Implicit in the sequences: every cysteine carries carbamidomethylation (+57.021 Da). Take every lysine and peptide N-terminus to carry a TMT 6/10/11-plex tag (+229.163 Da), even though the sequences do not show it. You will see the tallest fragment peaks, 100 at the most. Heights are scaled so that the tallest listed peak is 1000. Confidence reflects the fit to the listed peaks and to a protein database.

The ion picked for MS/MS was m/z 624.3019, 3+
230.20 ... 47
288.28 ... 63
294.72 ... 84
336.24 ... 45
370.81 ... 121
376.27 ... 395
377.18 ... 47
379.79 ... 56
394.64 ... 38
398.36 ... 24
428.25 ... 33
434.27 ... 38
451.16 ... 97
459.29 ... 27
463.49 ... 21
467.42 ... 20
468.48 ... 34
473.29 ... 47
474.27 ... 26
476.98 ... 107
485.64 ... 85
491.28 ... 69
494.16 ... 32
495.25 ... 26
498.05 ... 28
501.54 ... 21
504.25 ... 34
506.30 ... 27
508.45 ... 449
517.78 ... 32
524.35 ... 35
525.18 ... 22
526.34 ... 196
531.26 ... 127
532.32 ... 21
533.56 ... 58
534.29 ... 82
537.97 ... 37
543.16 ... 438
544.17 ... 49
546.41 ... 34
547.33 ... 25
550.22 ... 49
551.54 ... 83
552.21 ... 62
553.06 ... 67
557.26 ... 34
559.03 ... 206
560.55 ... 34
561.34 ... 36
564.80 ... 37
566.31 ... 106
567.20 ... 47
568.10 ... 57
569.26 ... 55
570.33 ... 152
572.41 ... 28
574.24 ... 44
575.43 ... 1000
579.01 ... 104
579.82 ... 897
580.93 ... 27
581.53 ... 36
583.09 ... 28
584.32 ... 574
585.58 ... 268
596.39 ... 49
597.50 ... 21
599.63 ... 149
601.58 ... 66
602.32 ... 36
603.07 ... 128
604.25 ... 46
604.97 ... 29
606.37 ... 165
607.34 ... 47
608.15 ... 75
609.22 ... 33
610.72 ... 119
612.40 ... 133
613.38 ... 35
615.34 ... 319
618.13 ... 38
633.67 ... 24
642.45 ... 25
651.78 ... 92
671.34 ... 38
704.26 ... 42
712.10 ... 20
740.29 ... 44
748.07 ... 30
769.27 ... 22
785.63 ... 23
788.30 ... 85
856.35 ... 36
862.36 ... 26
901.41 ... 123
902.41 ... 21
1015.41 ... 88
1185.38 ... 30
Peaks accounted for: 294.72 [y(3)^2+]; 376.27 [y(1)]; 377.18 [y(1) isotope]; 451.16 [b(5)^2+]; 473.29 [y(2)-18]; 485.64 [y(6)^2+]; 491.28 [y(2)]; 508.45 [b(6)^2+]; 543.16 [b(7)-18^2+ or b(7)-17^2+]; 551.54 [b(7)^2+]; 570.33 [y(3)-18]; 671.34 [y(4)-98]; 769.27 [y(4)]; 788.30 [b(4)]; 856.35 [y(5)]; 901.41 [b(5)]; 902.41 [b(5) isotope]; 1015.41 [b(6)]
Ranking: {"HEYELNST[Phospho]PDK": "fairly high, 95%"}
Modifications: phosphorylation on T8 | Formula: C73[13C]8H126N17[15N]2O29P | Bond coverage: 7 of 10 | Organism: Homo sapiens | Stretches of unproven order: H1-E4

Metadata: organism=Homo sapiens. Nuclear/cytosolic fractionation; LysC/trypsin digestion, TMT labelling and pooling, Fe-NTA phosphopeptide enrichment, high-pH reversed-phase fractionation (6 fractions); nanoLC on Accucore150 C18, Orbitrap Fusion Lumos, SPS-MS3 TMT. Sample conditions: strain: HEK293T; material: cells; extract: phosphopeptide enrichment (Fe-NTA); fraction: 4. The proteins had been digested by trypsin. Spectra were recorded on Orbitrap Fusion Lumos using CID fragmentation. Fragments were measured at unit resolution, so match them within 0.5 m/z.